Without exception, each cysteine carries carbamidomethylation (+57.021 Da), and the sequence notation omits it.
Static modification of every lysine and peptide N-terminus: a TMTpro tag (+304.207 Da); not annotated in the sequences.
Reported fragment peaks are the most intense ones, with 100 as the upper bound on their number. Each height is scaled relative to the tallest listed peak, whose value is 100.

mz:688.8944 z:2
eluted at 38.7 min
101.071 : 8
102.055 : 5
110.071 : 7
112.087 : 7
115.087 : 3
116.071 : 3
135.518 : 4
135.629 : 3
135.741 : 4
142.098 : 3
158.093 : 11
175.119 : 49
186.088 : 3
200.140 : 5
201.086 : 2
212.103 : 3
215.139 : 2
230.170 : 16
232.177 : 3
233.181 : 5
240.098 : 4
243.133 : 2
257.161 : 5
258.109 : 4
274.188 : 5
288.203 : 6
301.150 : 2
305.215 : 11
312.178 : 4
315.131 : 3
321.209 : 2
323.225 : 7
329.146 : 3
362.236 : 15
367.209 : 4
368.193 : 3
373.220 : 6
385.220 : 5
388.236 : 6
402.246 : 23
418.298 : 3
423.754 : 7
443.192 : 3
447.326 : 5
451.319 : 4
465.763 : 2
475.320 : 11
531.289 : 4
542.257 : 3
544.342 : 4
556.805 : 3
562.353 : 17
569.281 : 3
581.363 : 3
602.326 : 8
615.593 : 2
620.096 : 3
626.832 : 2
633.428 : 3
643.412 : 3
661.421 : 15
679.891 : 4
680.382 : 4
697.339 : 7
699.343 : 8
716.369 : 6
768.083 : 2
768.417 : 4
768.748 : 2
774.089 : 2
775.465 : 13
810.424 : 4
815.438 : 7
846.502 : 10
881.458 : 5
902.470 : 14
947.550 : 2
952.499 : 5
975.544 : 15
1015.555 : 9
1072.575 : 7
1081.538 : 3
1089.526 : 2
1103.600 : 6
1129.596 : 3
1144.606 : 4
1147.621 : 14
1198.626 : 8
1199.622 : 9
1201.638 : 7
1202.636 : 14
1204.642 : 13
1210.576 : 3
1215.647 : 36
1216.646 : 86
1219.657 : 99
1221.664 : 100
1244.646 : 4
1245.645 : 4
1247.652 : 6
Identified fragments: y1 = 175.12, y2 = 274.19, y3 = 402.25, y4 = 531.29, y5 = 602.33, y6 = 716.37, y7 = 815.44, y8 = 902.47, y9 = 1015.56, b1 = 362.24, b2 = 475.32, b3 = 562.35, b4 = 661.42, b5 = 775.47, b6 = 846.50, b7 = 975.54, b8 = 1103.60, y1-NH3 = 158.09, y2-NH3 = 257.16, y3-NH3 = 385.22, y6-NH3 = 699.34, b3-H2O = 544.34, b4-H2O = 643.41, a2 = 447.33, a4 = 633.43, a7 = 947.55, parent-H2O++ = 679.89, parent-NH3++ = 680.38, internal SVN = 301.15, internal NAE = 315.13, internal AEQ = 329.15, internal NAEQ = 443.19, immonium Q = 101.07, immonium E = 102.06, immonium R-NH3 = 112.09, tag ion = 305.22
Match: GISVNAEQVR
Confidence in the match: high, 99%
Other candidates: -
Modifications: only the fixed ones | Elemental formula: C52[13C]7H102N16[15N]2O19 | Precursor mass error: -0.1 ppm | Share of listed intensity explained: 35% | Cleavages seen: 9 of 9 | From protein: HEAT repeat-containing protein 1 (HEATR1, Q9H583) | Residues: 1153-1162 | Organism: Homo sapiens | Neutral mass: 1375.774 Da

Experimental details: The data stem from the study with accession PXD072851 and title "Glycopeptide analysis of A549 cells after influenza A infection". The sample: organism: Homo sapiens; influenza A virus; strain: A549; material: cells; fraction: F14. The proteins were cleaved with trypsin. Fragmentation by HCD.